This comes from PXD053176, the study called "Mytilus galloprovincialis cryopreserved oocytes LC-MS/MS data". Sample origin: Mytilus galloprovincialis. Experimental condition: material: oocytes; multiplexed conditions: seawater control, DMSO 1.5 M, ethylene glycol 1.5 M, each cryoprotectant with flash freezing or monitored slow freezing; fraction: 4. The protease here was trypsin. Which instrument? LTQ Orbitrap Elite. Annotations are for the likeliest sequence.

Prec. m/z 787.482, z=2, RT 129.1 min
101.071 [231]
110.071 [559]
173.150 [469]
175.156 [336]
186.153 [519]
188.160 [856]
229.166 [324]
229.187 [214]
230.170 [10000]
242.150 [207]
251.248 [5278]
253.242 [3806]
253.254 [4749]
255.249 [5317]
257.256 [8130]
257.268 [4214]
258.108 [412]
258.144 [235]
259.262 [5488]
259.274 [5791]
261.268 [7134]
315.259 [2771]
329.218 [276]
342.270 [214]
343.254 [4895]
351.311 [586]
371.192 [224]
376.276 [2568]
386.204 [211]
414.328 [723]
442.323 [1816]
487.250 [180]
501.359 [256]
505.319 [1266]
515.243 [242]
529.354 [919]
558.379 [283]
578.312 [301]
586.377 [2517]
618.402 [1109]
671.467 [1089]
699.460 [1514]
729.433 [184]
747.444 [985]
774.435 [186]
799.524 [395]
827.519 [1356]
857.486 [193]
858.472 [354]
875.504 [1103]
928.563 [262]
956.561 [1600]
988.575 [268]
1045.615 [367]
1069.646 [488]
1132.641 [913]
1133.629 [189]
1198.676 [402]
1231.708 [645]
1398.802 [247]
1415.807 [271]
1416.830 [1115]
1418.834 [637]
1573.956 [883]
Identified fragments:
ion	m/z
immonium Q	101.071
tag ion	230.170
y1	376.276
y2	505.319
a3	558.379
b3	586.377
y3	618.402
a4	671.467
b4	699.460
y4-H2O	729.433
y4	747.444
a5	799.524
b5	827.519
y5-H2O	857.486
y5-NH3	858.472
y5	875.504
a6	928.563
b6	956.561
b7	1069.646
p	1573.956
Proposed sequence: DK[TMT6plex]ILQELEK[TMT6plex]
P(correct): 99%
Calculated mass: 1572.9493 Da
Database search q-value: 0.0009
Protein: Mitochondrial-processing peptidase subunit alpha (MGAL_10B022544, A0A8B6EGJ9)
Organism: Mytilus galloprovincialis
Measured neutral mass: 1572.949 Da
Residues whose order the peaks leave open: D1-I3